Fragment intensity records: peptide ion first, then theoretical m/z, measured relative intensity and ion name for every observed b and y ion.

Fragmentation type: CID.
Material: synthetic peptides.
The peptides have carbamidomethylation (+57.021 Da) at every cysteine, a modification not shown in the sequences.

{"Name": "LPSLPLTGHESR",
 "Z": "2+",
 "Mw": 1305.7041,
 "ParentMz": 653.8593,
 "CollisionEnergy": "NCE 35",
 "m_z": [211.144,262.151,298.176,391.194,411.260,448.733,505.275,508.313,528.253,548.791,585.274,597.317,621.397,686.322,722.445,799.406,896.458,916.525,1009.543,1045.568,1096.575],
 "intensity": [30,70,110,20,110,180,60,10,30,120,90,410,30,90,10,40,999,20,40,70,110],
 "annotation": ["b2","y2","b3","y3","b4","y8++","y9++","b5","y4","y10++","y5","y11++","b6","y6","b7","y7","y8","b9","y9","b10","y10"]}

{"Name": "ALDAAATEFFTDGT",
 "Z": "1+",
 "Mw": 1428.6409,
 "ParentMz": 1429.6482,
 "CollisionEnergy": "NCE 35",
 "m_z": [513.267,614.314,687.298,743.357,816.341,890.425,917.389,988.426,1037.494,1059.463,1130.500,1138.542,1245.527,1253.568,1310.590,1358.611],
 "intensity": [20,40,70,280,70,430,100,100,549,40,30,290,60,999,519,20],
 "annotation": ["b6","b7","y6","b8","y7","b9","y8","y9","b10","y10","y11","b11","y12","b12","b13","y13"]}

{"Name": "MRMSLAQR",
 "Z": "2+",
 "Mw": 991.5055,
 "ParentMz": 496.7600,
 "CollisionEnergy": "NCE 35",
 "m_z": [175.119,244.153,253.614,287.669,288.149,303.178,345.675,353.189,374.215,409.704,419.189,431.240,487.299,506.221,574.331,619.305,690.343,705.371,818.401],
 "intensity": [218,26,13,13,192,51,26,13,141,38,64,115,999,64,346,243,397,897,551],
 "annotation": ["y1","y4++","b4++","y5++","b2","y2","b6++","y6++","y3","b7++","b3","y7++","y4","b4","y5","b5","b6","y6","b7"]}